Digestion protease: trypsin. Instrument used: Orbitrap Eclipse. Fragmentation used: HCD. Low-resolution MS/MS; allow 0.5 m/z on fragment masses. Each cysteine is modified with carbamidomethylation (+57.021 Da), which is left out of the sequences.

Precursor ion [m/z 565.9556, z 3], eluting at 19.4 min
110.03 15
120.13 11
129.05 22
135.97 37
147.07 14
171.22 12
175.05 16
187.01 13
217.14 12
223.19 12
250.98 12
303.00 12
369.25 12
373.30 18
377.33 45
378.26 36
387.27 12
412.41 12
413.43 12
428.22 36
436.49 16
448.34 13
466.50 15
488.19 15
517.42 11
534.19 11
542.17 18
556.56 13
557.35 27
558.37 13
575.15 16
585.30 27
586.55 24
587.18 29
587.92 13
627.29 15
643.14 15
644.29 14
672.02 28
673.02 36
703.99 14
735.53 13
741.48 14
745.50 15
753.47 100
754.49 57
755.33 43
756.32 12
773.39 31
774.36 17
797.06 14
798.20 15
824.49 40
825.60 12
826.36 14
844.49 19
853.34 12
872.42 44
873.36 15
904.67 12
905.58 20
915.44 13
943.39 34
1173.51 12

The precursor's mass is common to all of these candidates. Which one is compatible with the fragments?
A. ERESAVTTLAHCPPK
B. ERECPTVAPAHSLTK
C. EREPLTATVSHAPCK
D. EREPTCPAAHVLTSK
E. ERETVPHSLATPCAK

B
The matched b and y ions number 6 for A, 15 for B, 3 for C, 10 for D and 3 for E.

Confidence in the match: secure, 99%
Ions assigned:
- imm(H), 110.03
- y1-H2O, 129.05
- y1, 147.07
- y7^2, 377.33
- b6^2 or a3, 387.27
- y4, 448.34
- b10^2, 556.56
- b4, 575.15
- y5, 585.30
- y7, 753.47
- y7 M+1, 754.49
- b6, 773.39
- b6 M+1, 774.36
- y8, 824.49
- y8 M+1, 825.60
- b7, 872.42
- b7 M+1, 873.36
- b8, 943.39